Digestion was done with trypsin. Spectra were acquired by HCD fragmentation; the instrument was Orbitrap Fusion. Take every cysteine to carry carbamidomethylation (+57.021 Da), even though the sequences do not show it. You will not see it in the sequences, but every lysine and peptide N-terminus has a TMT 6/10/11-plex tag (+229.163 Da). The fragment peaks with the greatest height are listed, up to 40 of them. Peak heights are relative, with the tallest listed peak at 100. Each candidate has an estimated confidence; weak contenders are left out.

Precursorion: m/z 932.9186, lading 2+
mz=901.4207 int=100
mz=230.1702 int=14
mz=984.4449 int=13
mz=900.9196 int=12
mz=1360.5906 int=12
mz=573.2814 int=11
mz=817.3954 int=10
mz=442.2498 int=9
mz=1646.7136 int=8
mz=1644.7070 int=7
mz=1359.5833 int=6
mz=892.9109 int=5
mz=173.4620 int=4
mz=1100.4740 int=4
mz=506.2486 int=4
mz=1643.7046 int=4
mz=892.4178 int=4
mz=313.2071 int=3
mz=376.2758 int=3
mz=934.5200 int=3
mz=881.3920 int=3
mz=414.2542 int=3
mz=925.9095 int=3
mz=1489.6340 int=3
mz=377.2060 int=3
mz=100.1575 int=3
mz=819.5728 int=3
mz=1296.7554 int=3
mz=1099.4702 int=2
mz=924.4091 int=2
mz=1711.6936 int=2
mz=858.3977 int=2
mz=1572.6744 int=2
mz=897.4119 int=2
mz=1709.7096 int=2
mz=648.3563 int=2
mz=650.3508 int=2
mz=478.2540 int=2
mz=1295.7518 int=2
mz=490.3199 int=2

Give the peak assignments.
376.28 y1 +K | 490.32 y2 +N | 650.35 y3 +C | 897.41 y5 +SC | 984.44 y6 +S | 1099.47 y7 +N[+0.9840] | 1359.58 y9 +PY | 377.21 b1 +M[+15.9949] | 506.25 b2 +E | 881.39 b5 +PYN[+0.9840] | 442.25 b2-CH4SO | 817.40 b5-CH4SO | 478.25 a2 | 900.92 p-CH4SO 2+ | 924.41 p-NH3 2+ | 230.17 intact tag

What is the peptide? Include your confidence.
M[+15.9949]EPYN[+0.9840]SSCCNK
Certainty: 99%

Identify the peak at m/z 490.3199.
You are looking at y2 at m/z 490.3199, which corresponds to the last 2 residues (NK), charge 1+.

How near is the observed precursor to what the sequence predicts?
The theoretical value, m/z 932.9176, yields a relative error of +1.0 ppm.

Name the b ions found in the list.
b1, b2 and b5.

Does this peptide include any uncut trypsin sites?
None.